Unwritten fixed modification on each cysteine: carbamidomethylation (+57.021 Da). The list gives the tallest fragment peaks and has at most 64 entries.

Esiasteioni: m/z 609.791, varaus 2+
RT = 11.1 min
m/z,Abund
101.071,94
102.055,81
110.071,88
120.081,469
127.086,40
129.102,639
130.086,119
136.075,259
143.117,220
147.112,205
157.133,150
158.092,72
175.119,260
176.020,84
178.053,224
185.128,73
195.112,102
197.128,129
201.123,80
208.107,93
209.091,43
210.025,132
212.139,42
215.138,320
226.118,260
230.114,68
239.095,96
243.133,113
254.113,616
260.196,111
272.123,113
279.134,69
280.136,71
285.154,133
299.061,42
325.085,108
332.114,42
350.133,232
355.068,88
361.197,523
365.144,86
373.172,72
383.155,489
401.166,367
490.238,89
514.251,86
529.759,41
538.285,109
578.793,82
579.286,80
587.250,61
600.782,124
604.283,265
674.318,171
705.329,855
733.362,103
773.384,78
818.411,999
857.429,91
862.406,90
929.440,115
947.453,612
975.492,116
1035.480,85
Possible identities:
1) [Formyl]-DKELTNEWR (0.90)
Modifications: formylation on the N-terminus
Formula: C52H79N15O19
Monoisotopic mass: 1217.5677 Da
Explained intensity: 54%
Bonds covered: 8 of 8
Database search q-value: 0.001
Species: Dictyostelium discoideum
Neutral mass: 1217.567 Da
Peaks accounted for:
* 818.411 = y(6)
* 705.329 = y(5)
* 254.113 = b(2)-H2O
* 947.453 = y(7)
* 361.197 = y(2)
* 383.155 = b(3)-H2O
* 401.166 = b(3)
* 215.138 = LT internal
* 604.283 = y(4)
* 175.119 = y(1)
* 197.128 = LT-H2O internal
* 600.782 = prec-H2O 2+
* 929.440 = y(7)-H2O
* 272.123 = b(2)
* 243.133 = EL internal
* 538.285 = y(8) 2+
* 490.238 = y(3)
* 514.251 = b(4)
* 102.055 = immonium E
* 158.092 = y(1)-NH3
* 373.172 = a(3)
* 587.250 = y(4)-NH3
* 529.759 = y(8)-NH3 2+

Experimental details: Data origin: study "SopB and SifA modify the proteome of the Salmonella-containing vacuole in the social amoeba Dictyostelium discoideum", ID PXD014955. The study's record names Dictyostelium discoideum and Salmonella enterica subsp. enterica serovar Typhimurium str. 14028S. Vacuole-enriched fractions run on NuPAGE 4-12% gel, each lane cut into 10 slices, reduced, alkylated, in-gel trypsin digestion, C18 desalting; nano-LC (EASY-nLC 1000, 15 cm C18, 30 min gradient) on Q Exactive Plus, DDA top-10 HCD. Experimental condition: fraction: gel slice 6. Protease used: trypsin. Fragmentation = HCD.